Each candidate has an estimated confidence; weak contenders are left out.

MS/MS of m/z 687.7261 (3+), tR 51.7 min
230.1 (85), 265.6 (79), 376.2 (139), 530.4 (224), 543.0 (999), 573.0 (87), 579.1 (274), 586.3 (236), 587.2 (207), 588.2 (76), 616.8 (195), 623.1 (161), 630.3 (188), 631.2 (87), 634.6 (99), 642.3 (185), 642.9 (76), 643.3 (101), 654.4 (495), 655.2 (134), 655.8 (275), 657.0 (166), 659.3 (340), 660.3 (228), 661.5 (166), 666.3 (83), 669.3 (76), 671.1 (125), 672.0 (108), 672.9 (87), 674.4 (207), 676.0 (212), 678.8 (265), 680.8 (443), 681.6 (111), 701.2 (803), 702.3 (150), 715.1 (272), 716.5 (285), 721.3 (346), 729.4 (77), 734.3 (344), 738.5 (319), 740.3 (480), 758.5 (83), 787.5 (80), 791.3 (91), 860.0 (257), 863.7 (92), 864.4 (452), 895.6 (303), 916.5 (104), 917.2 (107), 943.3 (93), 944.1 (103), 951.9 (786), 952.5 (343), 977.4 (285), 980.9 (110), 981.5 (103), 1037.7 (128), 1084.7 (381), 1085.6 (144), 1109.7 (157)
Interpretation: [TMT6plex]-IGADDYIPK[TMT6plex]PFNPR (almost certain, 99%)
Modified residues: a TMT 6/10/11-plex tag on the N-terminus and a TMT 6/10/11-plex tag on K9
Precursor mass error: +5.0 ppm
Intensity explained: 39%
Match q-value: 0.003
Protein match: DNA-binding dual transcriptional regulator OmpR (ompR, P0AA18)
Residues: 97-110
Taxon: Escherichia coli
Cleavage: one end was not made by the enzyme
Order taken from the database: G2-D4, P8-K9, P10-N12
Fragment annotation:
630.3 y5
1084.7 y7
543.0 y7^2+
680.8 y9^2+
738.5 y10^2+
860.0 y13^2+
586.3 b4
701.2 b5
864.4 b6
977.4 b7
716.5 b9^2+
895.6 b12^2+
944.1 b13^2+
729.4 y10-18^2+
631.2 y5 M+1
702.3 b5 M+1
1085.6 y7 M+1

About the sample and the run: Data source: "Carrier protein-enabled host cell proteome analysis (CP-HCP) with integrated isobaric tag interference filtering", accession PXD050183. Source species: Escherichia coli. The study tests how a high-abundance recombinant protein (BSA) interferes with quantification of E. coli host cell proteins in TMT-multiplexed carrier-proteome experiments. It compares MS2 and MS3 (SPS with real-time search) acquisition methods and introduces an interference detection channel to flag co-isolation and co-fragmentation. Sample details: strain: DH5-alpha; material: cell lysate digest; medium: LB broth. Peptides were produced with trypsin as the protease. Instrument = Orbitrap Fusion; fragmentation = CID. The fragment scans are low resolution (about ±0.5 m/z).